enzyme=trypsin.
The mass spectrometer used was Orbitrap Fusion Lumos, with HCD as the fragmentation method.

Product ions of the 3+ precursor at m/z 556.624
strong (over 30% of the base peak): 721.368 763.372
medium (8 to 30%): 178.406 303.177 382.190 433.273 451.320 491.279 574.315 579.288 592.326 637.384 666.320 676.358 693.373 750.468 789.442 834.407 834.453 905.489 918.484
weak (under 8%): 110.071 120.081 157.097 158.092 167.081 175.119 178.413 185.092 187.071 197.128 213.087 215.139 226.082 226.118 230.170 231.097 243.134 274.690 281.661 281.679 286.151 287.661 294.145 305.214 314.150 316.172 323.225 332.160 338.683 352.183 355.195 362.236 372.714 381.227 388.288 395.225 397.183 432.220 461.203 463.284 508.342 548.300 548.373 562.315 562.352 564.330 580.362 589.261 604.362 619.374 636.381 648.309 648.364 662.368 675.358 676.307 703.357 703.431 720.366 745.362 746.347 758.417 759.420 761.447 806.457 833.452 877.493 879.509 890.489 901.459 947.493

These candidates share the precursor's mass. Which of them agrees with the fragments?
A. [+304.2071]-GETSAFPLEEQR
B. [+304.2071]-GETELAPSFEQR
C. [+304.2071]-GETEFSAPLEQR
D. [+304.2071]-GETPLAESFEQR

B, peptide [+304.2071]-GETELAPSFEQR. The number of matched b and y ions is 7 for A, 15 for B, 8 for C and 8 for D.

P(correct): 99%
Assigned peaks:
175.119  y(1)
303.177  y(2)
432.220  y(3)
579.288  y(4)
666.320  y(5)
763.372  y(6)
382.190  y(6)(2+)
834.407  y(7)
947.493  y(8)
362.236  b(1)
491.279  b(2)
592.326  b(3)
721.368  b(4)
834.453  b(5)
905.489  b(6)
158.092  y(1)-NH3
286.151  y(2)-NH3
648.309  y(5)-H2O
745.362  y(6)-H2O
746.347  y(6)-NH3
574.315  b(3)-H2O
703.357  b(4)-H2O
463.284  a(2)
564.330  a(3)
693.373  a(4)
806.457  a(5)
877.493  a(6)
157.097  internal PS-CO
167.081  internal PS-H2O
185.092  internal PS
213.087  internal ET-H2O
215.139  internal EL-CO
231.097  internal ET
243.134  internal EL
314.150  internal PSF-H2O
332.160  internal PSF
461.203  internal PSFE
589.261  internal PSFEQ
120.081  imm(F)
305.214  cleaved tag